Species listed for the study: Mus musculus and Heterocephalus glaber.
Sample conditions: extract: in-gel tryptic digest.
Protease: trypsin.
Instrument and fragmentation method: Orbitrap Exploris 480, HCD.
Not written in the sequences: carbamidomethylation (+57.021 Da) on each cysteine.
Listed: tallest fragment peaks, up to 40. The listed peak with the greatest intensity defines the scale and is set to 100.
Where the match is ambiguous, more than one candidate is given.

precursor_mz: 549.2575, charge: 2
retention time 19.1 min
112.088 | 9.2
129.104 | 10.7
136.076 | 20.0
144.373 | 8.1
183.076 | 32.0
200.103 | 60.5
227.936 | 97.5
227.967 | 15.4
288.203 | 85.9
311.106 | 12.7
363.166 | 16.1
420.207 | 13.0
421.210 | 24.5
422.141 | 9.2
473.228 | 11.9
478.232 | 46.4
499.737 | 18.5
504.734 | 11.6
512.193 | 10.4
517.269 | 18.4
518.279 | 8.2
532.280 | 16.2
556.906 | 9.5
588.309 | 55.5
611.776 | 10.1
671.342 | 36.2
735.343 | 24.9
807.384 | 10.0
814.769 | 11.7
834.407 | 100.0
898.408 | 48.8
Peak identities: 288.20 = y2, 517.27 = y4, 588.31 = y5, 735.34 = y6, 898.41 = y7, 200.10 = b2, 363.17 = b3, 671.34 = y6-64, 834.41 = y7-64, 504.73 = y8-18(2+), 183.08 = b2-17, 311.11 = int YM[Oxidation], 112.09 = imm R-17, 136.08 = imm Y
Interpretation: AQYM[Oxidation]ANDLR
ID confidence: secure, 99%
Elemental formula: C45H72N14O16S
Calculated mass: 1096.4971 Da
Precursor mass error: +3.0 ppm
Share of listed intensity explained: 62%
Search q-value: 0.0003
Stretches of unproven order: A1-Q2, N6-D7, L8-R9